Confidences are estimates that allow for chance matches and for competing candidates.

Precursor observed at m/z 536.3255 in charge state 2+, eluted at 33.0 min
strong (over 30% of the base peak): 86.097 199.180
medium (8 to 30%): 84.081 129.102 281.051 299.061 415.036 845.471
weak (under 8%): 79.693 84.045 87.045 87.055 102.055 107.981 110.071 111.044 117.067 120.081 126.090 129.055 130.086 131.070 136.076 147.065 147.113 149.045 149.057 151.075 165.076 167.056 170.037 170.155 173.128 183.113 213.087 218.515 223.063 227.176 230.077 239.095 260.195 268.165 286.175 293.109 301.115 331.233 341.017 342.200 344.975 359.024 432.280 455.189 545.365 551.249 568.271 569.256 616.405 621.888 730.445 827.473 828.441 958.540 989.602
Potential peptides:
1) LIDNALTAIK - 99%
Bonds covered: 9 of 9
Order not shown by the fragments: none
Marked peaks:
mz,ion
84.081,immonium K-NH3
86.097,immonium L/I
87.055,immonium N
129.102,y1-H2O
130.086,y1-NH3
147.113,y1
199.180,a2
227.176,b2
230.077,internal-DN
260.195,y2
268.165,internal-ALT-H2O
286.175,internal-ALT
301.115,internal-DNA
331.233,y3
342.200,b3
432.280,y4
545.365,y5
616.405,y6
730.445,y7
827.473,y8-H2O
828.441,y8-NH3
845.471,y8
958.540,y9

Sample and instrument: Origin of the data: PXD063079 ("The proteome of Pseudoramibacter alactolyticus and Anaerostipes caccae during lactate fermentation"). The study covers Anaerostipes caccae and Pseudoramibacter alactolyticus. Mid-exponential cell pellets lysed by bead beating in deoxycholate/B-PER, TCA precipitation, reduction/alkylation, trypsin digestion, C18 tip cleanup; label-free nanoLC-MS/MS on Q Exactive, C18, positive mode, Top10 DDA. The sample: material: cells; time: mid-exponential phase. Proteolytic enzyme: trypsin. Acquisition details: instrument Q Exactive, fragmentation HCD.